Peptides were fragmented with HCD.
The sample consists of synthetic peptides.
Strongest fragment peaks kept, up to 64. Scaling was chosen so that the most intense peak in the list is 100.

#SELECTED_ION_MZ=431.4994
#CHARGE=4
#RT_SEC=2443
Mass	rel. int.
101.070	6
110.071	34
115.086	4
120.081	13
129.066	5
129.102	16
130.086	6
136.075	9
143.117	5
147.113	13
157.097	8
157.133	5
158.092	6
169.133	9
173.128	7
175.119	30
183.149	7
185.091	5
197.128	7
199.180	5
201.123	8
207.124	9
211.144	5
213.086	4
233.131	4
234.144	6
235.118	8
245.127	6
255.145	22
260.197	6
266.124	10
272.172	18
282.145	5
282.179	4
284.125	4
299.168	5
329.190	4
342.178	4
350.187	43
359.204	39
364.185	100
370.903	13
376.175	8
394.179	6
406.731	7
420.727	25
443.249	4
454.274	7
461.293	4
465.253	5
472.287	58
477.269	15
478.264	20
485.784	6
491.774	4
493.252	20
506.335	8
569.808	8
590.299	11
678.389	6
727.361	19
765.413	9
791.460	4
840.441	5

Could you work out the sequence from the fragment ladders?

Neutral precursor mass: 1721.968 Da, from m/z 431.4994 at charge 4+.

y series read C-terminus first; origin at water plus a proton (19.018):
y1 175.119: +156.101 = R
y2 272.172: +97.053 = P
y3 359.204: +87.032 = S
y4 472.287: +113.083 = L/I
From the last y ion to the whole peptide (MH+): 1250.69 = an unassigned stretch

Beginning at a proton (1.007), read the b ions from the N-terminus:
b2 266.124: +265.117 = a gap that fits H + Q (order open)
b3 394.179: +128.055 = Q
b4 493.252: +99.073 = V
b5 590.299: +97.047 = P
b6 727.361: +137.062 = H
b7 840.441: +113.080 = L/I

The complement of y 472.287 lies 411.26 from b 840.441: an unassigned stretch

From these steps alone: [gap 265.117]QVPHL[gap 411.26]LSPR. L = Leu or Ile.

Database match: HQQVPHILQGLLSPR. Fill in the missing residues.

265.117 Da is HQ, whose residues add up to 265.117.
411.26 Da is LQGL, whose residues add up to 411.248.
Peptide mass: 1721.969 Da (calculated).

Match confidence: 99%
Annotation: 101.07 [Q immonium], 110.07 [H immonium], 157.10 [int. SP-CO], 158.09 [y1-NH3], 169.13 [int. VP-CO], 173.13 [int. LS-CO], 175.12 [y1], 185.09 [int. SP], 197.13 [int. VP], 201.12 [int. LS], 207.12 [int. PH-CO], 235.12 [int. PH], 255.15 [y2-NH3], 266.12 [b2], 272.17 [y2], 299.17 [int. LQG], 342.18 [y3-NH3], 359.20 [y3], 364.19 [b6++], 376.18 [b3-H2O], 394.18 [b3], 420.73 [b7++], 454.27 [y4-H2O], 465.25 [a4], 472.29 [y4], 477.27 [b8++], 493.25 [b4], 569.81 [b10++], 590.30 [b5], 727.36 [b6], 840.44 [b7]